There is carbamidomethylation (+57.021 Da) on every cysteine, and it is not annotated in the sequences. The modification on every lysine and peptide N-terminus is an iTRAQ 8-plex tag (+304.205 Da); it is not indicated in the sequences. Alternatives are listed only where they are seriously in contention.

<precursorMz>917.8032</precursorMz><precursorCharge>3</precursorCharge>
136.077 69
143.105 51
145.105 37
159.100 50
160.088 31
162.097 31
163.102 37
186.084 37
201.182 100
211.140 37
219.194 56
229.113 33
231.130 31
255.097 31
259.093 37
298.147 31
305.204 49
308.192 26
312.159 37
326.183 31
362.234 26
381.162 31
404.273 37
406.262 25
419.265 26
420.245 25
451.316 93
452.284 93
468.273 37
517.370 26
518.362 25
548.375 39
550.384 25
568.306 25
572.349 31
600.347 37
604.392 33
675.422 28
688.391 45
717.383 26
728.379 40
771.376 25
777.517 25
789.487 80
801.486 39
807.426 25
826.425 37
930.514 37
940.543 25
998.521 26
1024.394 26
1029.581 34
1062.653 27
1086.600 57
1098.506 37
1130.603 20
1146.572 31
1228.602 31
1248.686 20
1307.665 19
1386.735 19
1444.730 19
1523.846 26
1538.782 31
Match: VLSANPEAPLNIECLMDEK (prob. 98%)
Intensity explained: 20%
Cleavages seen: 9 of 18
Neutral mass: 2750.388 Da
Order not shown by the fragments: P6-A8, P9-I12, E13-L15, M16-E18
Ion assignments: 451.316 y1 +K; 826.425 y4 +MDE; 1228.602 y7 +ECL; 404.273 b1 +V; 517.370 b2 +L; 604.392 b3 +S; 675.422 b4 +A; 789.487 b5 +N; 1086.600 b8 +PEA; 1523.846 b12; 998.521 b7-NH3

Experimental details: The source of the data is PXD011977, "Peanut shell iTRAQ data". In terms of species, the sample is from Arachis hypogaea. Conditions of this sample: run type: fraction series; material: shell; extract: high-pH reversed-phase peptide fraction; itraq channels: mixed treatment conditions. For digestion, trypsin was used. MS used: TripleTOF 5600.